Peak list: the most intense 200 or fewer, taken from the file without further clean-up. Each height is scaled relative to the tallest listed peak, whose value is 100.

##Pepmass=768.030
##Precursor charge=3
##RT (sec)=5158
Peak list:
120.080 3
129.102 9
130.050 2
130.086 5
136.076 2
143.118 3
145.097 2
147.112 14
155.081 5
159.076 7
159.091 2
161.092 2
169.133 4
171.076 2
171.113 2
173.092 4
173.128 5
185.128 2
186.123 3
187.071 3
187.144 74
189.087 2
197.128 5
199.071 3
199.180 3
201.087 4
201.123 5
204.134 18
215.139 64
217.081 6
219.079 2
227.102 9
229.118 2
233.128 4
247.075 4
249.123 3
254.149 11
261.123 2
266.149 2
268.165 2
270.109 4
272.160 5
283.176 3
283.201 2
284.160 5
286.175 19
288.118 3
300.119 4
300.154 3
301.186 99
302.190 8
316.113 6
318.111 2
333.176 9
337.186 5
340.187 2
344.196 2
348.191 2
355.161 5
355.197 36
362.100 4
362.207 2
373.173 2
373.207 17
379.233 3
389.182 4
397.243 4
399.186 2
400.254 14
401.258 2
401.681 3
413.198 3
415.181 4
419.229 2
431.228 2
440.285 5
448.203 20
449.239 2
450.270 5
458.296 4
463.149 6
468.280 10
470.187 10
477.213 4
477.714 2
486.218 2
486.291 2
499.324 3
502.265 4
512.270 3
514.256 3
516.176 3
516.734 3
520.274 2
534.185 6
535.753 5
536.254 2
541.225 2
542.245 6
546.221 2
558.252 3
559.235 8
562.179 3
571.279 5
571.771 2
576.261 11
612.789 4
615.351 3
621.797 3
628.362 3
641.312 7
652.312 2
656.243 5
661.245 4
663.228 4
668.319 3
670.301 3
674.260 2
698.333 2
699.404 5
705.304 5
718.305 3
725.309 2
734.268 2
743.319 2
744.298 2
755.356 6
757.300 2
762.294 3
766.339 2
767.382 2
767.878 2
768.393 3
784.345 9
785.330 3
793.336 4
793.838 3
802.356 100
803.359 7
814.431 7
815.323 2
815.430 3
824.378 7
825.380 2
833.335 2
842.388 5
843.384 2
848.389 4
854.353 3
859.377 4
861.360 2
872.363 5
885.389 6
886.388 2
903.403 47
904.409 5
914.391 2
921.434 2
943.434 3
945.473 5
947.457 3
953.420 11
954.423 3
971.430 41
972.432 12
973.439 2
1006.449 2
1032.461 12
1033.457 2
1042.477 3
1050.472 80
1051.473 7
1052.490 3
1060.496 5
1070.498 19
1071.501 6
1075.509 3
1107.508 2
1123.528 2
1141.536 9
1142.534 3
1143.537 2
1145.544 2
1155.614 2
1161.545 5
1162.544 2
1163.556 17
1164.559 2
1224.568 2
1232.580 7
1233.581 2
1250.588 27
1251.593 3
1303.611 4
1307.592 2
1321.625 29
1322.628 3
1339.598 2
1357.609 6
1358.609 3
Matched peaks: y1-H2O+ = 129.10, y1-NH3+ = 130.09, y1+ = 147.11, a2+ = 169.13, y2-H2O+ = 186.12, b2+ = 197.13, y2+ = 204.13, internal-VPG = 254.15, b3-H2O+ = 266.15, internal-ATD-H2O = 270.11, internal-VAT = 272.16, y3-H2O+ = 283.18, b3+ = 284.16, internal-ATD = 288.12, internal-PSD = 300.12, internal-LEG = 300.15, y3+ = 301.19, y3+ iso1 = 302.19, internal-DAE = 316.11, internal-MDA = 318.11, internal-DMD = 362.10, internal-GSEV = 373.17, b4+ = 399.19, y4+ = 400.25, y4+ iso1 = 401.26, internal-DLEG = 415.18, internal-TDMD = 463.15, y5+ = 499.32, b5+ = 512.27, internal-PSDLE = 542.25, y6+ = 628.36, b6+ = 641.31, b7+ = 698.33, y7+ = 699.40, b8+ = 755.36, y8+ = 814.43, y8+ iso1 = 815.43, b9-H2O+ = 824.38, b9-H2O+ iso1 = 825.38, b9+ = 842.39, b9+ iso1 = 843.38, a10+ = 943.43, y9+ = 945.47, b10-H2O+ = 953.42, b10-H2O+ iso1 = 954.42, b10+ = 971.43, b10+ iso1 = 972.43, b10+ iso2 = 973.44, y10-H2O+ = 1042.48, b11-H2O+ = 1052.49, y10+ = 1060.50, b11+ = 1070.50, b11+ iso1 = 1071.50, b12-H2O+ = 1123.53, b12+ = 1141.54, b12+ iso1 = 1142.53, b12+ iso2 = 1143.54, y11+ = 1161.55, y11+ iso1 = 1162.54, b13-H2O+ = 1224.57, y12+ = 1232.58, y12+ iso1 = 1233.58, b14-H2O+ = 1339.60, b14+ = 1357.61, b14+ iso1 = 1358.61
Candidates: {"VPSDLEGGSEVATDMDAEVVPGK": "95%"}
Mods: none
Elemental formula: C96H156N24O39S
Bonds covered: 21 of 22
From protein: Uncharacterized protein (AXG93_1823s1020, A0A176VWK6)
Residues: 1448-1470
Species: Marchantia polymorpha
Precursor neutral mass: 2301.068 Da
Order not fixed by the main ion series: V1-P2

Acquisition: Derived from Marchantia polymorpha. For digestion, trypsin was used. Data were collected with HCD fragmentation on Orbitrap Exploris 480.